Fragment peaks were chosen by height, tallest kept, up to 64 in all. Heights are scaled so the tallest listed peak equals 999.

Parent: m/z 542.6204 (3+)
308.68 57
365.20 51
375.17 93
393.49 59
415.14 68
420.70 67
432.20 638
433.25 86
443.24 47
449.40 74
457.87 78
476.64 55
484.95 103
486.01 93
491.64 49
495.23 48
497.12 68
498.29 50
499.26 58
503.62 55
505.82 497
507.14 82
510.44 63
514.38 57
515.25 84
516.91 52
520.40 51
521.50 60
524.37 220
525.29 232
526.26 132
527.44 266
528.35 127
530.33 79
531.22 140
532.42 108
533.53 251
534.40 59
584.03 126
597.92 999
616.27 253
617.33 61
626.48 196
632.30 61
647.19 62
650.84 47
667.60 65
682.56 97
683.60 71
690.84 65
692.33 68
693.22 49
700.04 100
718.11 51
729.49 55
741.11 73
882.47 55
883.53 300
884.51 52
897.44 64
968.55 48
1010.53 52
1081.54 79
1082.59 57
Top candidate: YRFEMLGLAIGNNK [almost certain, 99%]
PTMs: none | Chemical formula: C73H116N20O20S | Precursor error: -0.1 ppm | Intensity explained: 42% | Cleavages seen: 5 of 13 | Neutral mass: 1624.839 Da | Order not shown by the fragments: Y1-G7, N12-K14
Annotated peaks:
y7^2 365.20
y3 375.17
y4-NH3 415.14
y4 432.20
y4+i 433.25
b8^2 505.82
b10^2 597.92
y6 616.27
y6+i 617.33
b11^2 626.48
y7 729.49
b7 897.44
b8 1010.53
b9 1081.54
b9+i 1082.59

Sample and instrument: Sample conditions: run type: fraction series; organism: Methanosaeta and Candidatus Velamenicoccus archaeovorus (enrichment culture); material: cells; medium: methanogenic medium with limonene as carbon source; fraction: gel slice 10. Peptides were produced with trypsin as the protease. Mass spectrometer LTQ Orbitrap Velos, fragmentation CID. The fragment scans are low resolution (about ±0.5 m/z).